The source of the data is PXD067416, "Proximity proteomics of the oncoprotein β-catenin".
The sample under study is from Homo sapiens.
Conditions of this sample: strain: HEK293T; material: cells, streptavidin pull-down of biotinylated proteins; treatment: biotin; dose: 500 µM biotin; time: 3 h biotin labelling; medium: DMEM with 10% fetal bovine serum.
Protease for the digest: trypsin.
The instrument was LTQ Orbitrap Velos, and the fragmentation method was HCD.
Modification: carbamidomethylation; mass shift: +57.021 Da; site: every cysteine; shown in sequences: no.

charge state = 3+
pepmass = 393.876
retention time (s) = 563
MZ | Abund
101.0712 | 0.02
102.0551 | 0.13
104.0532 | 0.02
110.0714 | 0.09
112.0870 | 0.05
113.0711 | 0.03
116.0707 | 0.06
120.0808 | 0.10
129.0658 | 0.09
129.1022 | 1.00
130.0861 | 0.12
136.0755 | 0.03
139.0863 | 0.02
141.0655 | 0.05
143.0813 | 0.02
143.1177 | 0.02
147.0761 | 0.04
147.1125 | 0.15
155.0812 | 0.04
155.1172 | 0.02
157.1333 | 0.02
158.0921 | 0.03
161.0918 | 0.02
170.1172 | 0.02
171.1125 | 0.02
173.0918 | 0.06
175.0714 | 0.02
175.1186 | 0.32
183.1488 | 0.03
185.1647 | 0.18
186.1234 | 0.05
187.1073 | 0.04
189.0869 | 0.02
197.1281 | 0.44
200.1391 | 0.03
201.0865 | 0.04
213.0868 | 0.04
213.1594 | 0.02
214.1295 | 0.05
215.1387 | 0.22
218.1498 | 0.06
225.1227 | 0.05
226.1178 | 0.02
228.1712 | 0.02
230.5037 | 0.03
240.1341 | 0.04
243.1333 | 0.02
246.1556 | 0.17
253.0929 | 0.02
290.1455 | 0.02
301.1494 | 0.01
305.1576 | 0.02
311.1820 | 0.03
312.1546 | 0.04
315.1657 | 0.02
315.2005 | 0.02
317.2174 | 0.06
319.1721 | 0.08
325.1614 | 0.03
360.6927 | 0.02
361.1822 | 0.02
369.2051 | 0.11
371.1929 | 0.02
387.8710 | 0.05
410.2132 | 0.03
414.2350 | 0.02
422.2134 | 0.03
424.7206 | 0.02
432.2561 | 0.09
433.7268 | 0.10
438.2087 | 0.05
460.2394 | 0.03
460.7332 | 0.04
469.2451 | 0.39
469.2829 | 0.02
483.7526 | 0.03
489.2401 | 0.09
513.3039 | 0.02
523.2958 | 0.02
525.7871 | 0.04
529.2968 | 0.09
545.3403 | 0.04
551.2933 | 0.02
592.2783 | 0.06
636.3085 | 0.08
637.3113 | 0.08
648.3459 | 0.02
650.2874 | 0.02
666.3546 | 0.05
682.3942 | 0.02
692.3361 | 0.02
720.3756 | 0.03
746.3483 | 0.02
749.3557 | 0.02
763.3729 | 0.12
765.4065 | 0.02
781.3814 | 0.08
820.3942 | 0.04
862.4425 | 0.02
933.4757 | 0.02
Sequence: ELAEKYRDR, 99%
Mods: none; Chemical formula: C50H82N16O17; Calculated monoisotopic mass: 1178.6044 Da; Explained intensity: 27%; Organism: Homo sapiens; Neutral mass: 1178.606 Da
Ions assigned:
mz,ion
469.2451,y7++
175.1186,y1
215.1387,a2
102.0551,a1
369.2051,y5++
433.7268,y6++
592.2783,y4-NH3
112.0870,imm(R-NH3)
387.8710,prec-H2O+++
225.1227,b2-H2O
460.7332,y7-NH3++
525.7871,y8++
158.0921,y1-NH3
720.3756,y5-NH3
136.0755,imm(Y)
460.2394,y7-H2O++
290.1455,y2
305.1576,y4++
424.7206,y6-H2O++
360.6927,y5-NH3++
243.1333,b2
Looks chimeric with: VLGKDHPDVAK/3 at m/z 393.56, with y1 147.1125, b2 213.1594, y2 218.1498, y3 317.2174, b5 513.3039, y5 529.2968, y6 666.3546, y7 781.3814, b8 862.4425